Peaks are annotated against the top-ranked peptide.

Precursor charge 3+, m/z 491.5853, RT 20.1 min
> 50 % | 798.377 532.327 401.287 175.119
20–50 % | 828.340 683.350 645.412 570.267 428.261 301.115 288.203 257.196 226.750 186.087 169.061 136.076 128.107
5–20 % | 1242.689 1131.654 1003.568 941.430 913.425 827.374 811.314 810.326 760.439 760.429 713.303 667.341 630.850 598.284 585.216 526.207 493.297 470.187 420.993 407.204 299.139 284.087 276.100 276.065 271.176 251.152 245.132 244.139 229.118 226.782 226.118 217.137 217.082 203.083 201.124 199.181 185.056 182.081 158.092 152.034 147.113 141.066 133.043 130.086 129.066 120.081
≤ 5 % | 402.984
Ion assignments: 532.327 -> y4, 401.287 -> y3, 175.119 -> y1, 828.340 -> b7, 645.412 -> y5, 288.203 -> y2, 1131.654 -> y9, 1242.689 -> y10-H2O, 810.326 -> b7-H2O, 201.124 -> internal-DI-CO, 271.176 -> y2-NH3, 760.439 -> y6, 185.056 -> a2, 1003.568 -> y8, 217.137 -> internal-IM-CO, 585.216 -> b5, 811.314 -> b7-NH3, 158.092 -> y1-NH3, 913.425 -> a8, 470.187 -> b4, 229.118 -> internal-DI, 941.430 -> b8, 630.850 -> y10 2+, 245.132 -> internal-IM
Candidate: N[-17.0265]DEKDKDIMLIR
Estimated confidence: 0.75
Also possible: anything else (0.25)
Observed mass: 1471.734 Da

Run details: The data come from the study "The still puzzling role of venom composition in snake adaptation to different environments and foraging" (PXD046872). Recorded for this sample: material: venom (pooled per species); extract: in-solution tryptic digest (FASP); setting: wild-caught, Amazon rainforest. Peptides were generated by digestion with trypsin. Recorded on Orbitrap Exploris 480.